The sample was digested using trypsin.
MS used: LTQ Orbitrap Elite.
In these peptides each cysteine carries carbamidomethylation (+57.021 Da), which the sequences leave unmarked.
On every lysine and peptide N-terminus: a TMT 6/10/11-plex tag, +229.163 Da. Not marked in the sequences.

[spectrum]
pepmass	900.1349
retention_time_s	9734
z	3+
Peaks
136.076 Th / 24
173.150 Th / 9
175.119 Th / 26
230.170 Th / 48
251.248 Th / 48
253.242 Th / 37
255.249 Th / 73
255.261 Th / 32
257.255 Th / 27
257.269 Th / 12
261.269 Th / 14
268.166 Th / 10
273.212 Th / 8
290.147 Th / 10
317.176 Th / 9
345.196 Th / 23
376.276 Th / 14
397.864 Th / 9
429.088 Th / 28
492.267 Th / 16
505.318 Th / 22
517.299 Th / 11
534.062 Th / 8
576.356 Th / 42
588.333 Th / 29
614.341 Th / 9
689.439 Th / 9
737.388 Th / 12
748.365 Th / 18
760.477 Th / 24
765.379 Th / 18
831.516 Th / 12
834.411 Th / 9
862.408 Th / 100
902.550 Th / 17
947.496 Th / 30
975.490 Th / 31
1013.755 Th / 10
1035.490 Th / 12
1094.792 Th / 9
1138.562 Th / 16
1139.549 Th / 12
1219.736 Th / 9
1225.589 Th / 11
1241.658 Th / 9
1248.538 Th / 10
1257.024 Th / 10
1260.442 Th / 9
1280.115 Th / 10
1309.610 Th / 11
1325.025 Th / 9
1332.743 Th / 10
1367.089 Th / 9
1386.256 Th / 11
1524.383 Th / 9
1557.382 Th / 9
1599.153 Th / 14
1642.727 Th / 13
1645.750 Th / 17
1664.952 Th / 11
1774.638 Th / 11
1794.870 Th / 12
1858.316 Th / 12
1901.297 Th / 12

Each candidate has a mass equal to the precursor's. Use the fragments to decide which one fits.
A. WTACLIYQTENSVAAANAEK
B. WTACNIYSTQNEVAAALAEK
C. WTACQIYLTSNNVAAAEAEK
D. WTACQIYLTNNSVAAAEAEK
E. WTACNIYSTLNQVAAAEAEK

B fits best.

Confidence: almost certain
Matched peaks: immonium Y (136.076), tag ion (230.170), y1 (376.276), y2 (505.318), b2 (517.299), y3 (576.356), b3 (588.333), y10-NH3²⁺ (614.341), y4 (689.439), b4 (748.365), y5 (760.477), y6 (831.516), a5 (834.411), b5 (862.408), y7 (902.550), a6 (947.496), b6 (975.490), b7 (1138.562), b8 (1225.589), b9-NH3 (1309.610)